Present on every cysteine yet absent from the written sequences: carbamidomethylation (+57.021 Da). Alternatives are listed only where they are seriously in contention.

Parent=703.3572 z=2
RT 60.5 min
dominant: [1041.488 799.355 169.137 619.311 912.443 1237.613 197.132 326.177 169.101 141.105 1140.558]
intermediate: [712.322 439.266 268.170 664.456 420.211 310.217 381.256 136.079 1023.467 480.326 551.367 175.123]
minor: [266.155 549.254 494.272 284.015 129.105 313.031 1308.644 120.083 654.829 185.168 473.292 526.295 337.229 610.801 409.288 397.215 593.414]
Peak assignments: {"y10-NH3 2+": 610.80, "y10 2+": 619.31, "y11 2+": 654.83, "y7": 912.44, "y8-H2O": 1023.47, "y8": 1041.49, "y9": 1140.56, "y10": 1237.61, "y11": 1308.64}
Top hit: PAPVEVTYKN[Deamidated]MR
Conf.: high
Elemental formula: C62H100N16O19S
Precursor mass error: -5.2 ppm
Share of listed intensity explained: 37%
Cleavages seen: 5 of 11
Order not shown by the fragments: V6-R12

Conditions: This sample is of Homo sapiens origin. Digestion protease: trypsin. The fragmentation method was HCD.